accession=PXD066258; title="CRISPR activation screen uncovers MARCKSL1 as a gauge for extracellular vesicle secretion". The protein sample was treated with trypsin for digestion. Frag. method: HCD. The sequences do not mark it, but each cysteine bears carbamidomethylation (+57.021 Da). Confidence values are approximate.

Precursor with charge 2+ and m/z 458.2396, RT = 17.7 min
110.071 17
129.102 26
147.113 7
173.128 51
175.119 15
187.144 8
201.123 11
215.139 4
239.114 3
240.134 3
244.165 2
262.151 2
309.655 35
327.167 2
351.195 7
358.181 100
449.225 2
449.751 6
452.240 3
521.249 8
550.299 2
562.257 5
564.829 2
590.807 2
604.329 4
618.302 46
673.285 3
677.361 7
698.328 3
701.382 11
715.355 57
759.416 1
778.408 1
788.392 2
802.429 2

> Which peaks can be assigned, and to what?
173.128: a2+, 175.119: y1+, 201.123: b2+, 262.151: y2+, 309.655: y5++, 358.181: y6++, 521.249: y4+, 618.302: y5+, 698.328: y6-NH3+, 715.355: y6+

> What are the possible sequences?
{"TVPPCVSR": 0.99}

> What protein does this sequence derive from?
Enhancer of mRNA-decapping protein 4 (EDC4, Q6P2E9), residues 1050 to 1057.

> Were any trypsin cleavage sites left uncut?
No missed cleavages.

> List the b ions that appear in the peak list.
b2.